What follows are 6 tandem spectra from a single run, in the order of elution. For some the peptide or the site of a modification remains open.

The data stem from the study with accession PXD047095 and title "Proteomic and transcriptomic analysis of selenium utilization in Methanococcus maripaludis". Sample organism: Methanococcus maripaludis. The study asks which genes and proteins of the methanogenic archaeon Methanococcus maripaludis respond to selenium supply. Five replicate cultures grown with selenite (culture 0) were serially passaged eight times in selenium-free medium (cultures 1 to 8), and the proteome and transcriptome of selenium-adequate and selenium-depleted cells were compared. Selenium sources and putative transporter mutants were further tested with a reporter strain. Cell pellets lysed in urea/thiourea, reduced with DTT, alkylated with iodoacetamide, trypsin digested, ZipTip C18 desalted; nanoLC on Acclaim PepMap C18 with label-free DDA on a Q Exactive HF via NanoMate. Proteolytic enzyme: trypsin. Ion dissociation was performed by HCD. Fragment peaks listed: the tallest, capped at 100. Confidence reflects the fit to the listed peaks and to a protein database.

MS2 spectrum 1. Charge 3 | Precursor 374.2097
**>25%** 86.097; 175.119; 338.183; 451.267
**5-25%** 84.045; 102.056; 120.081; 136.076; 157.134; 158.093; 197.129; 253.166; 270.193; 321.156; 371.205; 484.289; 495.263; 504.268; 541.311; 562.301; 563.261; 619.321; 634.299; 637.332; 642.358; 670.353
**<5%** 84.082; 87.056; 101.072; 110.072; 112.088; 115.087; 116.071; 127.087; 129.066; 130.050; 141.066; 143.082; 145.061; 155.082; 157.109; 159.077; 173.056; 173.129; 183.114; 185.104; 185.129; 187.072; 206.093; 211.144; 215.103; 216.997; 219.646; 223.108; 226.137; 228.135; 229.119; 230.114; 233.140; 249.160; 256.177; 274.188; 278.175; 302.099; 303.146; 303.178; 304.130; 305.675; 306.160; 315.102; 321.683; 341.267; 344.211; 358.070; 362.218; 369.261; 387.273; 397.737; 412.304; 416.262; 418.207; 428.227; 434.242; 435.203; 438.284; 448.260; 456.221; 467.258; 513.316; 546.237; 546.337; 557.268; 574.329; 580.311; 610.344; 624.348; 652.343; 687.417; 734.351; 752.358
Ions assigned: 84.045: imm. E-H2O, 86.097: imm. L/I, 102.056: imm. E, 112.088: imm. R-NH3, 127.087: b2-NH3(2+), 136.076: imm. Y, 145.061: N(deam)G-CO internal, 157.109: y1-H2O, 158.093: y1-NH3, 159.077: GE-CO internal, 173.056: N(deam)G internal, 175.119: y1, 187.072: GE internal, 215.103: VN(deam) internal, 226.137: y3(2+), 253.166: b2-NH3, 256.177: RV internal, 270.193: b2, 302.099: N(deam)GE internal, 321.156: y2-NH3, 338.183: y2, 341.267: a3, 369.261: b3, 371.205: RVN(deam) internal, 428.227: RVN(deam)G internal, 434.242: y3-NH3, 451.267: y3, 467.258: b4-NH3, 484.289: b4, 495.263: y8-H2O(2+), 504.268: y8(2+), 513.316: a5, 541.311: b5, 562.301: y4-H2O, 580.311: y4, 619.321: y5-H2O, 637.332: y5, 642.358: a6, 652.343: b6-H2O, 670.353: b6, 734.351: y6-H2O, 752.358: y6
Best match: IRVN(deam)GEIYR
How sure: 0.99

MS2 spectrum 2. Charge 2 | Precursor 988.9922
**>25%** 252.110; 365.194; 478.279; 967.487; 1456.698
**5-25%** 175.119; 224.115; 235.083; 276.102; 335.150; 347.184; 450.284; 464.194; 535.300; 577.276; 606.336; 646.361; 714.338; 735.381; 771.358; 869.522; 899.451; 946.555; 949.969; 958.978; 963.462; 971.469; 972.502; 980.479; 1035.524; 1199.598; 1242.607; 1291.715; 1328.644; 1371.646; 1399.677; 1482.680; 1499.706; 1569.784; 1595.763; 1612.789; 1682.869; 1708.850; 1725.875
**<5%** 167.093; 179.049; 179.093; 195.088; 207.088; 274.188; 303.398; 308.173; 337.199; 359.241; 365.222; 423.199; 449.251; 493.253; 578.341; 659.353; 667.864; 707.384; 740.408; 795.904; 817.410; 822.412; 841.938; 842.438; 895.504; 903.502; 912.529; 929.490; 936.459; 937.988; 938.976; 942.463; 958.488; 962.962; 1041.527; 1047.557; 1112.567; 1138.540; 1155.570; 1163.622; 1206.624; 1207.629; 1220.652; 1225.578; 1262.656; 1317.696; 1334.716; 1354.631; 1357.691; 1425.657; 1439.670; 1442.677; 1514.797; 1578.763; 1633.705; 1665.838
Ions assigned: nothing assigned
Best match: unknown

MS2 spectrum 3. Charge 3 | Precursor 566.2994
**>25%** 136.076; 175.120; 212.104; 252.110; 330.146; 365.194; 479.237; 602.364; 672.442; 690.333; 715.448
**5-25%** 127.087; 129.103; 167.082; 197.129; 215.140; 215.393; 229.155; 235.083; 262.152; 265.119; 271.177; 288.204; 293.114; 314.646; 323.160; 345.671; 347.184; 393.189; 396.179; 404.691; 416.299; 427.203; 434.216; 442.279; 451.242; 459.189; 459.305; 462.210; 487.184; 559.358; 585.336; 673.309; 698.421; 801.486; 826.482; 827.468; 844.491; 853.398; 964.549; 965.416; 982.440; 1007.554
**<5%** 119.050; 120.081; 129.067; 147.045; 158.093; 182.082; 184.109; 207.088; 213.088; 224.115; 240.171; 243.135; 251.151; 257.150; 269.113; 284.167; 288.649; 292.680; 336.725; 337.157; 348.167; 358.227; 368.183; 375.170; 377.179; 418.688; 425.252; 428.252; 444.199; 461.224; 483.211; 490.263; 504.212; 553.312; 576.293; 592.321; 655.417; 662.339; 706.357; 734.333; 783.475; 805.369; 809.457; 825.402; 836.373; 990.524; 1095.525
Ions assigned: 136.076: imm. Y, 158.093: y1-NH3, 175.120: y1, 184.109: NP-CO internal, 212.104: NP internal, 215.140: EL-CO internal, 224.115: a2, 235.083: b2-NH3, 243.135: EL internal, 251.151: HL internal, 252.110: b2, 265.119: YE-CO internal, 271.177: y2-NH3, 288.204: y2, 288.649: b5(2+), 292.680: y4-H2O(2+), 293.114: YE internal, 337.157: b6-NH3(2+), 345.671: b6(2+), 347.184: b3-H2O, 348.167: b3-NH3, 358.227: y5(2+), 365.194: b3, 375.170: PNY internal, 416.299: y3, 418.688: b7-NH3(2+), 427.203: b7(2+), 428.252: LE(cam)K internal, 451.242: a4, 461.224: b4-H2O, 462.210: b4-NH3, 479.237: b4, 483.211: b8-NH3(2+), 504.212: PNYE internal, 576.293: b5, 585.336: y4-NH3, 602.364: y4, 662.339: a6, 673.309: b6-NH3, 690.333: b6, 698.421: y5-NH3, 715.448: y5, 825.402: a7, 826.482: y6-H2O, 827.468: y6-NH3, 836.373: b7-NH3, 844.491: y6, 853.398: b7, 965.416: b8-NH3, 982.440: b8, 990.524: y7-NH3, 1007.554: y7, 1095.525: b9
Best match: NHLNPNYELE(cam)KLR
How sure: 0.75

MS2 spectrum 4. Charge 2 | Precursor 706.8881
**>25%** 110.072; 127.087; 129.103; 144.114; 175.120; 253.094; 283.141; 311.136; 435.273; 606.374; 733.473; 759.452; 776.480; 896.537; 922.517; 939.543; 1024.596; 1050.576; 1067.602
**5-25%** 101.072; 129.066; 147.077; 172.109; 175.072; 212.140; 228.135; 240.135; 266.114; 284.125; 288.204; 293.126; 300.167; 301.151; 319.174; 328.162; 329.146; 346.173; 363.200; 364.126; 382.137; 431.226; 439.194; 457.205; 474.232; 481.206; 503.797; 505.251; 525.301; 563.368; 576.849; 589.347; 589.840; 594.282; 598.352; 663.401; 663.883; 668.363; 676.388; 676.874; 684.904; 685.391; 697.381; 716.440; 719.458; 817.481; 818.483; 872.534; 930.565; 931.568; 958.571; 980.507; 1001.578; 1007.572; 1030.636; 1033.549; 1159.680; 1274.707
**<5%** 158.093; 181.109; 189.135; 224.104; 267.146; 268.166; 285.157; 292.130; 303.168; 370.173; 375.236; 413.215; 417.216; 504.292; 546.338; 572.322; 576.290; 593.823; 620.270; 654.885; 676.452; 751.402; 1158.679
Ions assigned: 110.072: imm. H, 158.093: y1-NH3, 175.120: y1, 253.094: b2, 288.204: y2, 364.126: b3-H2O, 382.137: b3, 481.206: b4, 716.440: y6, 817.481: y7, 818.483: y7 13C, 930.565: y8, 931.568: y8 13C, 1158.679: y10, 1159.680: y10 13C
Best match: HDEVLTSVELIR at M+2
How sure: 0.85

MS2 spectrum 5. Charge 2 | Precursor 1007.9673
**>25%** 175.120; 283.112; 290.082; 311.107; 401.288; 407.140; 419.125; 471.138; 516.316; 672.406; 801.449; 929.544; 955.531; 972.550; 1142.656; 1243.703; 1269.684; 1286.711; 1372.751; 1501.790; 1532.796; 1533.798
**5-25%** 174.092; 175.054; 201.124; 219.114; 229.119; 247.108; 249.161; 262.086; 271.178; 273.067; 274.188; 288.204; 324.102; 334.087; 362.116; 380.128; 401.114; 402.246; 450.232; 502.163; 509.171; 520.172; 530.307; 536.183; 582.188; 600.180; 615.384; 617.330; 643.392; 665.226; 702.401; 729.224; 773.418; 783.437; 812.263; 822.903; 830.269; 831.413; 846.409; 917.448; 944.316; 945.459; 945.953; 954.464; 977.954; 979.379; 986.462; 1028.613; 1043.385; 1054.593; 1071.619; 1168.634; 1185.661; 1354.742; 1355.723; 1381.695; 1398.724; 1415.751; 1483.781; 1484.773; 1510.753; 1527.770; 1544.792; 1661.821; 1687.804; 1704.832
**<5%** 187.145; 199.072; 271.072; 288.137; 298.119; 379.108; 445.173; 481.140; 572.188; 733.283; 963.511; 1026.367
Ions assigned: 175.120: y1, 201.124: DL-CO internal, 229.119: DL internal, 247.108: b2-CH4SO, 262.086: C(cam)E-CO internal, 271.178: y2-NH3, 283.112: a2, 288.204: y2, 290.082: C(cam)E internal, 311.107: b2, 324.102: YC(cam) internal, 401.114: C(cam)EE-H2O internal, 401.288: y3, 407.140: b3-CH4SO, 419.125: C(cam)EE internal, 471.138: b3, 516.316: y4, 520.172: C(cam)EET internal, 536.183: b4-CH4SO, 572.188: a4, 582.188: YC(cam)EE internal, 600.180: b4, 615.384: y5, 665.226: b5-CH4SO, 672.406: y6, 729.224: b5, 783.437: y7-H2O, 801.449: y7, 812.263: b6-H2O, 830.269: b6, 944.316: b7, 955.531: y8-NH3, 972.550: y8, 979.379: b8-CH4SO, 1026.367: b8-NH3, 1043.385: b8, 1054.593: y9-NH3, 1071.619: y9, 1168.634: y10-NH3, 1185.661: y10, 1269.684: y11-NH3, 1286.711: y11, 1398.724: y12-NH3, 1415.751: y12, 1527.770: y13-NH3, 1544.792: y13, 1687.804: y14-NH3, 1704.832: y14
Best match: M(ox)YC(cam)EETNVK(carb)EGVDLLR
How sure: 0.90

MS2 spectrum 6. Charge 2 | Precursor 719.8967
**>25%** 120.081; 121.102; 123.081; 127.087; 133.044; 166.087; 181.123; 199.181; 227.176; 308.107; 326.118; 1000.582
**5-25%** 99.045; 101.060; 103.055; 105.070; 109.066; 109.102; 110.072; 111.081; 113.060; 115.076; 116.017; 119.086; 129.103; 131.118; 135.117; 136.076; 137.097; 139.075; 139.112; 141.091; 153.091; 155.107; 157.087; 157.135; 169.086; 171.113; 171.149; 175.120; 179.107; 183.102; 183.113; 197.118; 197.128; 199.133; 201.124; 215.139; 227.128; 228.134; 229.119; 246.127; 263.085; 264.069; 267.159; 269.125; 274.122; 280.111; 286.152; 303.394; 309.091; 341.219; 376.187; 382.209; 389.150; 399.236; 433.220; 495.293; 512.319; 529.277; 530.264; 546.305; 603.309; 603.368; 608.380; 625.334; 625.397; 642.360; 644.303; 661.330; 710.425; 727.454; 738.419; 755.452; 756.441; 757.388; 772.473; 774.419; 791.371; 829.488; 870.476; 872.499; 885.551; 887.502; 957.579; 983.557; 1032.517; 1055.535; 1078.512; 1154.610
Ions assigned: 120.081: imm. F, 133.044: imm. C(cam), 166.087: y1, 199.181: a2, 227.176: b2, 308.107: y2-H2O, 326.118: y2, 341.219: LIN internal, 376.187: FLD internal, 389.150: DLC(cam) internal, 399.236: INK(carb) internal, 433.220: NK(carb)F internal, 512.319: LINK(carb) internal, 546.305: INK(carb)F internal, 608.380: b5-NH3, 625.397: b5, 755.452: b6-NH3, 772.473: b6, 885.551: b7, 983.557: b8-NH3, 1000.582: b8
Best match: ILINK(carb)FLDLC(cam)F
How sure: 0.90